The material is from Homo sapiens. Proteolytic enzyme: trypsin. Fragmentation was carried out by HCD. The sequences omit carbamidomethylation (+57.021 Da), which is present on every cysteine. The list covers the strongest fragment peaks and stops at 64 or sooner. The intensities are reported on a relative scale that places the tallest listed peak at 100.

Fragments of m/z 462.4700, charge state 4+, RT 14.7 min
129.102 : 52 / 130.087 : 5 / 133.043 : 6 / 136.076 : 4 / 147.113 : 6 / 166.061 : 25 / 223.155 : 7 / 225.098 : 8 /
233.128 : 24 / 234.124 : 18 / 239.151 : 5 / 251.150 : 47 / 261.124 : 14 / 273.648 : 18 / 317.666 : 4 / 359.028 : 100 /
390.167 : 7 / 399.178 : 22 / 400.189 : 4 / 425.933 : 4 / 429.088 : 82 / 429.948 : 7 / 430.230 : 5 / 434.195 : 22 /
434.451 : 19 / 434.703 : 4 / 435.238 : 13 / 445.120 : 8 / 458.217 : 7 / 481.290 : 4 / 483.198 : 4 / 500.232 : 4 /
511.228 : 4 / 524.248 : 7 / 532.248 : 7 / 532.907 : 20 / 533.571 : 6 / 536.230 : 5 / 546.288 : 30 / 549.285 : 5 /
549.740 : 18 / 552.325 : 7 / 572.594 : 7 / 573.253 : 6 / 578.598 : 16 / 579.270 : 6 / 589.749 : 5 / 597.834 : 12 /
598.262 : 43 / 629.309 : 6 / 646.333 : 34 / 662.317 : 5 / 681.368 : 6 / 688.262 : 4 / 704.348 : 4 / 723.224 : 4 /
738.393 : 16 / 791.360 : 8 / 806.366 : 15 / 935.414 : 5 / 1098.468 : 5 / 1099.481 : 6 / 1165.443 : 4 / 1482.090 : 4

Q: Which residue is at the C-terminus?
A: K (lysine).

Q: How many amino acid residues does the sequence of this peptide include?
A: It contains 15 residues.

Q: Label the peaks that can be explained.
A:
y1+: 147.113
y3+: 435.238
y4+: 549.285
y5+: 646.333
y6+: 806.366
y7+: 935.414
y8+: 1098.468
y8++: 549.740
y9++: 598.262
y9+++: 399.178
y10++: 662.317
y13+++: 532.907
y14+++: 578.598
b2+: 251.150
b5+: 524.248
y1-H2O+: 129.102
y1-NH3+: 130.087
y4-NH3+: 532.248
y5-NH3+: 629.309
y9-NH3++: 589.749
b6-H2O++: 317.666
a2+: 223.155
precursor-NH3++++: 458.217
int(PYE): 390.167
int(PNCK): 500.232
immonium C(cam): 133.043
immonium Y: 136.076
y8+ iso1: 1099.481

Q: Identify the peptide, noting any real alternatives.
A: IHSGEKPYECPNCKK
Conf.: 0.99

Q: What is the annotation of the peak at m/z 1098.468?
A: Peak m/z 1098.468 -> y8+: the last 8 residues (YECPNCKK), charge 1+.

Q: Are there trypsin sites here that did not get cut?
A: 1, C-terminal to K14.